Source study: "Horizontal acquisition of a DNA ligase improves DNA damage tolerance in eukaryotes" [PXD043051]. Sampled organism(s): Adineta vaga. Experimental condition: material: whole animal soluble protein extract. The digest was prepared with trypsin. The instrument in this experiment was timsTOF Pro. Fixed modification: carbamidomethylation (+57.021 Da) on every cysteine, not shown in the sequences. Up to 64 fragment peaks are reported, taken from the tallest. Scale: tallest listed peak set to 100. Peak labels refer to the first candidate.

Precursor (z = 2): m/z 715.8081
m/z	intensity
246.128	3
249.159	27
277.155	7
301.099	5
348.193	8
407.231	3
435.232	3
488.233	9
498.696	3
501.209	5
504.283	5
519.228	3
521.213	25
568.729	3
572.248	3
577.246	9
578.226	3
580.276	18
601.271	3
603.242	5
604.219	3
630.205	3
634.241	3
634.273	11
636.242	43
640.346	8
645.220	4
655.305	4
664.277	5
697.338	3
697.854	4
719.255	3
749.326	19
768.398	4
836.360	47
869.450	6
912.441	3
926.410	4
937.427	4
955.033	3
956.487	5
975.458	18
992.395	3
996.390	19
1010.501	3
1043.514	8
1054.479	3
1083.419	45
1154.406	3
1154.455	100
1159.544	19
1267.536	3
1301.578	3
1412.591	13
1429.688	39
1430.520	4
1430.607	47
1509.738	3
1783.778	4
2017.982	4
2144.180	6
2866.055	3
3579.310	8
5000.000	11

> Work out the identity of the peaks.
y4 521.213, y5 636.242, y6 749.326, y7 836.360, y8 996.390, y8 2+ 498.696, y9 1083.419, y10 1154.455, y11 1267.536, y11 2+ 634.273, b2 277.155, b3 348.193, b4 435.232, y10-H2O 2+ 568.729, b5-H2O 577.246, b6-H2O 664.277, a2 249.159, a4 407.231, precursor 1430.607

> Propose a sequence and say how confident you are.
1. YIASCSIDGECR [99%]
Probably mixed in: QFANCDQQLSSTQEHINK (3+, m/z 716.67): y5 640.346, y6 768.398, y7 869.450, y8 956.487, b8 992.395, y9 1043.514